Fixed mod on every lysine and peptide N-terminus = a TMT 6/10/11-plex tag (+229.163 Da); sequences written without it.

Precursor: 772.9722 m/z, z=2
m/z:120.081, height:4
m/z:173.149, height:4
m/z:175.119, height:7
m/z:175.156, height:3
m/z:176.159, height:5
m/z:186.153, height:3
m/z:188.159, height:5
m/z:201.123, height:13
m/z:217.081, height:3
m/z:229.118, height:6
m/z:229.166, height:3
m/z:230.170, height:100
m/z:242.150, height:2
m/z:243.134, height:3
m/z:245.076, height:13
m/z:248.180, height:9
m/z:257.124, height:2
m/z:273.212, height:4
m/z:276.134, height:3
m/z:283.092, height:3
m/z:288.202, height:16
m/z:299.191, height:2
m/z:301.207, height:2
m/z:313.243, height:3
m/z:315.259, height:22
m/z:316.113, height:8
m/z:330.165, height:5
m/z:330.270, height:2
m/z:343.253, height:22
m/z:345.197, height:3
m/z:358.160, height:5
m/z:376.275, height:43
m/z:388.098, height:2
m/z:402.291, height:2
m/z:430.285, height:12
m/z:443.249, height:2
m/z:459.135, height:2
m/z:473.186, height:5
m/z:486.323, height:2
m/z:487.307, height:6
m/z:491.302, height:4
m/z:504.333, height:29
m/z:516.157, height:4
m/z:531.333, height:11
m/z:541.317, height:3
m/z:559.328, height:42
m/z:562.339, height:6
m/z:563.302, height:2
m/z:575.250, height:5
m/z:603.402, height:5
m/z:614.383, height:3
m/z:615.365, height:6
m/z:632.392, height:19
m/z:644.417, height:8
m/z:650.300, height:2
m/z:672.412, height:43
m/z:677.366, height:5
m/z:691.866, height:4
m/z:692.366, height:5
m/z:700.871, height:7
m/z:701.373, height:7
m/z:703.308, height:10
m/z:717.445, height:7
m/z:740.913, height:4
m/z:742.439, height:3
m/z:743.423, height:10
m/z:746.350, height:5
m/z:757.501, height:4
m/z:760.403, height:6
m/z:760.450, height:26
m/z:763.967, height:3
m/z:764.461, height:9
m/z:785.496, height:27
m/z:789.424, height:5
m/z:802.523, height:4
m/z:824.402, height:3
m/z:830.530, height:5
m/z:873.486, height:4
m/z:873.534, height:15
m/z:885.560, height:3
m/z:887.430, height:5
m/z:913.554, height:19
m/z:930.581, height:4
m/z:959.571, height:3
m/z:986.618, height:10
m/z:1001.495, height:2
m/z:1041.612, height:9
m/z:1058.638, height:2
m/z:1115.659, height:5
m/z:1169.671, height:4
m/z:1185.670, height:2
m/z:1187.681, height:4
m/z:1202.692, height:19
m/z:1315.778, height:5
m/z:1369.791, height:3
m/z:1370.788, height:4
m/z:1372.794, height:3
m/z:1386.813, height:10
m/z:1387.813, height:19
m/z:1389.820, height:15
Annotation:
mz,ion
217.08,SE internal
230.17,cleaved tag
242.15,IQ internal
243.13,EL internal
257.12,QQ internal
315.26,a1
330.17,SEL internal
343.25,b1
376.28,y1
402.29,a2
430.29,b2
443.25,SELI internal
486.32,y2-H2O
487.31,y2-NH3
504.33,y2
531.33,a3
541.32,b3-H2O
559.33,b3
614.38,y3-H2O
615.37,y3-NH3
632.39,y3
644.42,a4
672.41,b4
742.44,y4-H2O
743.42,y4-NH3
757.50,a5
760.45,y4
763.97,prec-H2O(2+)
764.46,prec-NH3(2+)
785.50,b5
873.53,y5
885.56,a6
913.55,b6
986.62,y6
1041.61,b7
1115.66,y7
1169.67,b8
1185.67,y8-NH3
1202.69,y8
Matches:
1. ISELIQQQK, probability 0.99
PTMs: only the fixed ones
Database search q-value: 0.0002
Measured neutral mass: 1543.930 Da
Order taken from the database: none

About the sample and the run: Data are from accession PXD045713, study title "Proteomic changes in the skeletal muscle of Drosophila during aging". Origin (species): Drosophila melanogaster. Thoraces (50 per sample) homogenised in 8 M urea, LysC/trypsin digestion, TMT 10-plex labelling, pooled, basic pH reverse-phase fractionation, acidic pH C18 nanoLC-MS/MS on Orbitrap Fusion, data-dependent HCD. Experimental condition: run type: fraction series; strain: w1118; material: thorax (skeletal muscle), male; mixed conditions: age 1 week and 8 weeks; fraction: 2. The protease used was trypsin. Spectra from Orbitrap Fusion, fragmentation method HCD.